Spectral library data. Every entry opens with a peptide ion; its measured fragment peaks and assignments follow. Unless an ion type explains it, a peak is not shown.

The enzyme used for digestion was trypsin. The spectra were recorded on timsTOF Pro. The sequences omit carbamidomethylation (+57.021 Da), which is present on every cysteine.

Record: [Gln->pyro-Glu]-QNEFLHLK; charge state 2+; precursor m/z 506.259
251.148 : 68 "internal LH"
260.194 : 105 "y2"
327.127 : 255 "a3"
338.096 : 84 "b3-17"
355.124 : 450 "b3"
364.230 : 276 "internal LHL"
384.718 : 111 "y6-18^2"
397.253 : 999 "y3"
398.214 : 290 "internal FLH"
485.164 : 74 "b4-17"
502.188 : 213 "b4"
510.332 : 860 "y4"
527.260 : 69 "internal EFLH"
657.402 : 240 "y5"
735.297 : 69 "b6-17"
768.432 : 157 "y6-18"
786.447 : 108 "y6"
Estimated probability: 0.99